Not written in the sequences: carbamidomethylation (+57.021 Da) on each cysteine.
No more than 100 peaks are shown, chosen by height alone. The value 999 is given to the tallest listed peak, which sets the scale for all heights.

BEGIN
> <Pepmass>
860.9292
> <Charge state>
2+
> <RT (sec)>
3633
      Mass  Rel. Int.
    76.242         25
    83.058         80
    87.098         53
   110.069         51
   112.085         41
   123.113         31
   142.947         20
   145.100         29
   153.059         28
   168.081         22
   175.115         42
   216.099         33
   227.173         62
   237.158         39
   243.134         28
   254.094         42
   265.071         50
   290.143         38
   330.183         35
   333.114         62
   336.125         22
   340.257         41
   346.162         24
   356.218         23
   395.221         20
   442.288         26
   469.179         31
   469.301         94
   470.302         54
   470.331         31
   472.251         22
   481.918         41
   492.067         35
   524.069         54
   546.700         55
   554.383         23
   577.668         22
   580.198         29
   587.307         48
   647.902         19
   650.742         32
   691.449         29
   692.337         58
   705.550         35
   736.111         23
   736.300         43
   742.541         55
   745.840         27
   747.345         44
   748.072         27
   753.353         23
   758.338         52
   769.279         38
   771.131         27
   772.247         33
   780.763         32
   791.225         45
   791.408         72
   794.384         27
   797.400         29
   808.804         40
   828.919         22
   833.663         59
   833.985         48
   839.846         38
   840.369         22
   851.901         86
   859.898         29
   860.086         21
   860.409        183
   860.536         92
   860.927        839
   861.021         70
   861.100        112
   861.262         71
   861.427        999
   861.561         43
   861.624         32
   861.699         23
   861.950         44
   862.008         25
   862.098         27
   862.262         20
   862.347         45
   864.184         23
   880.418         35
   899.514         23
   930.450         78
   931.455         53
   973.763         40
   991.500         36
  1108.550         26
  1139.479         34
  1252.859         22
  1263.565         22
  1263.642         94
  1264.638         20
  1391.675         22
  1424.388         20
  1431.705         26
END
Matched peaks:
110.069,imm(H)
175.115,y1
290.143,y2
692.337,b6
791.408,b7
860.927,precursor^2
930.450,y8
931.455,y8 13C
1263.642,y11
1264.638,y11 13C
1391.675,y12
1431.705,b13
Best hit: (ac)-STVQPHVPDVSIEDR
Est. probability: 0.90
Elemental formula: C73H117N21O27
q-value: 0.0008
Protein's organism: Haloferax mediterranei
Observed mass: 1719.844 Da

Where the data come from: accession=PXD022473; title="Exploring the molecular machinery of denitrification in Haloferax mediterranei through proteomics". The sample analysed here came from Haloferax mediterranei ATCC 33500. The study characterises the membrane proteome of the haloarchaeon Haloferax mediterranei grown anaerobically with nitrate (denitrifying conditions). Membranes were solubilised with Triton X-100 into micelles, which were enriched for denitrification enzymes by two anion-exchange chromatography steps, and the crude extract and eluates were analysed by LC-MS/MS. Conditions of this sample: strain: R-4 (ATCC 33500); material: membrane fraction (detergent micelles); genotype: wild type; treatment: anaerobic with 50 mM nitrate (denitrifying); time: 6 days anaerobic incubation; medium: 20% salt water with 0.5% yeast extract; extract: Triton X-100 solubilised membrane proteins; method: reversed-phase peptide LC, positive ESI QTOF, Auto MS/MS. Proteolysis: trypsin. The spectra were recorded with CID fragmentation.